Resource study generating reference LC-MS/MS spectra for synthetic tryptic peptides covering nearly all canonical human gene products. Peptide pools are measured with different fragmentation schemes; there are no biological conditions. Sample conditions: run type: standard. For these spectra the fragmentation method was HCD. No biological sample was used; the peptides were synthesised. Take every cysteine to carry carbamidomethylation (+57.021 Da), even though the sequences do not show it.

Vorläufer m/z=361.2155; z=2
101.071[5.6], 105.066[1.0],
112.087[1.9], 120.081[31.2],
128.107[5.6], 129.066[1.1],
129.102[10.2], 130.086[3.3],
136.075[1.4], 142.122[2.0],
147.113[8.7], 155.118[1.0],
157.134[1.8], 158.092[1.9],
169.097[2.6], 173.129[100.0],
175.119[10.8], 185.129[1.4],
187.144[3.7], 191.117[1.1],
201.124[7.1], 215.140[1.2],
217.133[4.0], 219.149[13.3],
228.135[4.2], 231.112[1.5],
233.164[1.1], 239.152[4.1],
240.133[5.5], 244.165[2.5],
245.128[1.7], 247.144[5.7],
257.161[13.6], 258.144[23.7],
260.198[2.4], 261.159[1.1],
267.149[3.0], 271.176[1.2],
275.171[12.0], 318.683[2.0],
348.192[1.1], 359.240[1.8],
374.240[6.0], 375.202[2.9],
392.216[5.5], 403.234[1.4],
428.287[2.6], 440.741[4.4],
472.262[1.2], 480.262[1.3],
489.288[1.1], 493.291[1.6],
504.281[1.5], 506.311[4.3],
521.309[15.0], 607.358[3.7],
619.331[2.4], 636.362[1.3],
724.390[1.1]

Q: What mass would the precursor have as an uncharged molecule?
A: 720.416 Da, i.e. (m/z − 1.00728) × 2.

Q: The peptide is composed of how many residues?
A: Residues: 6.

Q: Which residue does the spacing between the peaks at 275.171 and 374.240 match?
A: Between the peaks lies a gap of 99.069, matching valine (V), for which the residue mass is 99.068.

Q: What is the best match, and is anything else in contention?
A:
1) SIFVQK (confidence 0.85)
2) something else (confidence 0.15)

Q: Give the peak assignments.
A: a2 = 173.129; Imm-F = 120.081; y2-NH3 = 258.144; y4 = 521.309; y2-H2O = 257.161; internal FV-CO = 219.149; y2 = 275.171; y1-H2O = 129.102; y1 = 147.113; b2 = 201.124; y3 = 374.240; internal FV = 247.144; Imm-Q = 101.071; internal VQ = 228.135; y1-NH3 = 130.086; internal FVQ = 375.202; y4-NH3 = 504.281; y4++ = 261.159; b3 = 348.192

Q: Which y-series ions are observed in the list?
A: y1, y2, y3 and y4.

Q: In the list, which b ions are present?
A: b2 and b3.

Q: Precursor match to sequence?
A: With a calculated m/z of 361.2158, the error comes to -0.8 ppm.

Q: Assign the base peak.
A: m/z 173.129 is identified as a2, representing the first 2 residues (SI), charge 1+, minus CO.